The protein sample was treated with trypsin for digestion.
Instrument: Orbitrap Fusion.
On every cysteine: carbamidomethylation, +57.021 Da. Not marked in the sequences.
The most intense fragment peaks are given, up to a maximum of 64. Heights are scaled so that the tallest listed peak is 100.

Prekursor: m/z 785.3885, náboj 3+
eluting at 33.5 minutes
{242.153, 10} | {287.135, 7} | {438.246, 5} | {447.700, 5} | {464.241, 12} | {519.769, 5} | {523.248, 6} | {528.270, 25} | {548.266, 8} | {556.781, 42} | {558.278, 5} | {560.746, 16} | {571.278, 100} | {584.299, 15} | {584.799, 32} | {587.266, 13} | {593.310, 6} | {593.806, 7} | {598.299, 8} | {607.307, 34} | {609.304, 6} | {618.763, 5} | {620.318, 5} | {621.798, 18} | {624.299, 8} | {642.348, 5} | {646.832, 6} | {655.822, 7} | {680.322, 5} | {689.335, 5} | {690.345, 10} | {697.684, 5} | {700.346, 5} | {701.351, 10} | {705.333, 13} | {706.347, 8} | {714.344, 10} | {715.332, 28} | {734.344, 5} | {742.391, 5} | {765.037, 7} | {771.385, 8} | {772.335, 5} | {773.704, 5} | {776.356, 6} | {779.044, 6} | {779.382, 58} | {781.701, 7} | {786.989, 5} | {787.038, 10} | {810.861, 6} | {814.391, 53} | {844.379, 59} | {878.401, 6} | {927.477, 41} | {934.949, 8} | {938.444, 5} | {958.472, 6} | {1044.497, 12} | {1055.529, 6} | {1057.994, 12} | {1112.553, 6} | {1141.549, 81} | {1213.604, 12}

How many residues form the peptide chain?
Residues: 21.

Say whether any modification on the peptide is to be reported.
No modifications to list.

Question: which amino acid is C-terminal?
Lysine, i.e. K.

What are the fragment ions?
523.248 -> y4; 624.299 -> y5 +T; 844.379 -> y7 +GY; 1044.497 -> y9 +SL; 1141.549 -> y10 +P; 571.278 -> y10^2; 621.798 -> y11^2 +T; 714.344 -> y13^2 +QG; 715.332 -> b6; 814.391 -> b7 +V; 927.477 -> b8 +L; 464.241 -> b8^2; 1055.529 -> b9 +Q; 528.270 -> b9^2; 1112.553 -> b10 +G; 556.781 -> b10^2; 1213.604 -> b11 +T; 607.307 -> b11^2; 655.822 -> b12^2 +P; 705.333 -> y13-H2O^2; 548.266 -> b10-NH3^2; 598.299 -> b11-H2O^2; 646.832 -> b12-H2O^2; 690.345 -> b13-H2O^2; 779.382 -> p-H2O^3; 287.135 -> internal-QGT

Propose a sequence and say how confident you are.
1. NIKDDEVLQGTPSLGYTDFNK	secure, 99%

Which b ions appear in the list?
b6, b7, b8, b9, b10, b11 and b12.

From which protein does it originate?
UDP-3-O-acylglucosamine N-acyltransferase (lpxD, A0A444VYJ1, Flavobacterium anhuiense), residues 296 to 316; it is shared, with other genes numbering 1.

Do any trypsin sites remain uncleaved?
Yes; the enzyme missed 1, after K3.

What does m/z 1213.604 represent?
Identity of m/z 1213.604: b11 - the first 11 residues (NIKDDEVLQGT), charge 1+.